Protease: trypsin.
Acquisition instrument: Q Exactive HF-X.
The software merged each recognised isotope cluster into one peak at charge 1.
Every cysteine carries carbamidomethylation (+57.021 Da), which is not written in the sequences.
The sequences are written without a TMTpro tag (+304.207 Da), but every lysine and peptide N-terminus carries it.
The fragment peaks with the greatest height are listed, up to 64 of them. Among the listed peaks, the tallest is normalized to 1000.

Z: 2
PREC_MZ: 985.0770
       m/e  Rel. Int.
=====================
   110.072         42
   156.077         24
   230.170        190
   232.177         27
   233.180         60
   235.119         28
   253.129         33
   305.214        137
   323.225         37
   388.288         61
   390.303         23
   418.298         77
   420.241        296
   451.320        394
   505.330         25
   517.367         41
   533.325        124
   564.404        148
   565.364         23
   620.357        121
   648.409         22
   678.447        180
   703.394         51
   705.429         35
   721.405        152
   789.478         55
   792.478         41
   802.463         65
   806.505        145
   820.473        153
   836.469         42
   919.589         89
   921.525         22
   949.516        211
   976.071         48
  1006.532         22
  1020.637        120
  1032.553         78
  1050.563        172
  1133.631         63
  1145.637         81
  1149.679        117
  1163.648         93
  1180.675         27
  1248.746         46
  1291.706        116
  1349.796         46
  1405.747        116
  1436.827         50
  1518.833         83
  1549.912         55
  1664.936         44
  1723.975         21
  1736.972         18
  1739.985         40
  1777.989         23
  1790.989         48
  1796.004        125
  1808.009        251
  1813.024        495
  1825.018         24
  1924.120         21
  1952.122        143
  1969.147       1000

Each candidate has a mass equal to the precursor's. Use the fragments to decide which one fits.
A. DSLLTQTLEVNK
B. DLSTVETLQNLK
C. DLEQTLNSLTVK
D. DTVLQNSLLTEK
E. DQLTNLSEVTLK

Choice B (DLSTVETLQNLK). The matched b and y ions number 7 for A, 22 for B, 6 for C, 6 for D and 6 for E.

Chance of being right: 99%
Assignments: 305.21 cleaved tag, 420.24 b1, 451.32 y1, 505.33 a2, 533.33 b2, 564.40 y2, 620.36 b3, 678.45 y3, 703.39 b4-H2O, 721.41 b4, 789.48 y4-NH3, 792.48 a5, 802.46 b5-H2O, 806.51 y4, 820.47 b5, 919.59 y5, 921.53 a6, 949.52 b6, 976.07 prec-H2O++, 1020.64 y6, 1032.55 b7-H2O, 1050.56 b7, 1145.64 b8-H2O, 1149.68 y7, 1163.65 b8, 1248.75 y8, 1291.71 b9, 1349.80 y9, 1405.75 b10, 1436.83 y10, 1518.83 b11, 1549.91 y11, 1969.15 prec